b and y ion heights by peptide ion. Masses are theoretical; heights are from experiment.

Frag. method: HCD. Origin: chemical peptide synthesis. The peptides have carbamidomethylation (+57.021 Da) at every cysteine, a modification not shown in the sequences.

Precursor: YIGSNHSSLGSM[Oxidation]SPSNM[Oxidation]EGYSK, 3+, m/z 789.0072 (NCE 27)
147.1128	12	y1
234.1448	21	y2
277.1547	26	b2
397.2082	5	y3
454.2296	12	y4
514.7213	92	y9++
558.2373	27	y10++
583.2722	14	y5
625.7772	15	b12++
669.2932	7	b13++
730.3076	12	y6
760.3238	7	y14++
761.3356	6	b15++
844.3505	11	y7
846.3741	11	b8
847.3558	8	y16++
931.3826	17	y8
956.3960	11	b18++
959.4581	24	b9
1016.4796	20	b10
1028.4353	100	y9
1044.9335	68	y20++
1103.5116	16	b11
1115.4674	37	y10
1250.5470	14	b12
1337.5791	18	b13

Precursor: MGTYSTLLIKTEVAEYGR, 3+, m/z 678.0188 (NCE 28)
175.1190	8	y1
189.0692	23	b2
290.1169	25	b3
395.2037	6	y3
524.2463	5	y4
526.7722	20	y9++
583.3142	6	y10++
595.2834	32	y5
639.8563	17	y11++
669.8523	7	b12++
694.3519	22	y6
696.3983	18	y12++
746.9221	19	y13++
790.4381	81	y14++
819.4264	5	b15++
823.3945	27	y7
871.9698	50	y15++
922.4937	38	y16++
924.4421	46	y8
951.0044	100	y17++
980.5121	7	b9
1052.5371	35	y9
1165.6212	18	y10
1278.7052	7	y11

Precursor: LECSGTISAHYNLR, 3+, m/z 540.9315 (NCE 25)
175.1190	1	y1
243.1339	26	b2
351.6877	1	y5++
387.2063	1	y6++
402.2459	1	y3
403.1646	3	b3
430.7223	4	y7++
487.2643	3	y8++
537.7881	3	y9++
565.3093	4	y4
566.2989	14	y10++
609.8149	25	y11++
689.8303	100	y12++
702.3682	5	y5
754.3516	20	y13++
773.4053	4	y6
860.4373	8	y7
973.5214	2	y8
1131.5906	1	y10

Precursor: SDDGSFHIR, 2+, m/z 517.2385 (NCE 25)
175.1190	18	y1
203.0663	45	b2
286.6688	2	y4++
288.2030	22	y2
318.0932	21	b3
358.6956	57	y6++
375.1147	3	b4
416.2090	100	y7++
425.2619	29	y3
462.1467	3	b5
473.7225	30	y8++
572.3303	32	y4
659.3624	22	y5
716.3839	50	y6
746.2740	14	b7
831.4108	72	y7
859.3581	12	b8
946.4377	4	y8

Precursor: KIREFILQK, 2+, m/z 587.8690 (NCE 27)
147.1128	76	y1
275.1714	40	y2
388.2554	25	y3
394.2449	10	b6++
398.2874	11	b3
450.7869	28	b7++
514.8162	63	b8++
523.8215	25	y8++
674.3984	11	b5
787.4825	58	b6
900.5665	100	b7
1028.6251	66	b8

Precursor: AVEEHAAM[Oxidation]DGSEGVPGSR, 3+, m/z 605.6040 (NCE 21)
171.1128	4	b2
208.6162	28	y4++
394.6985	4	y8++
416.2252	100	y4
514.2111	10	b10++
515.2936	6	y5
557.7271	12	b11++
572.3151	42	y6
622.2484	13	b12++
650.7592	51	b13++
700.2933	17	b14++
701.3577	14	y7
708.3311	2	b7
788.3897	7	y8
822.8495	12	y16++
855.3665	3	b8
1027.4149	8	b10
1114.4470	3	b11
1300.5110	10	b13
1399.5795	8	b14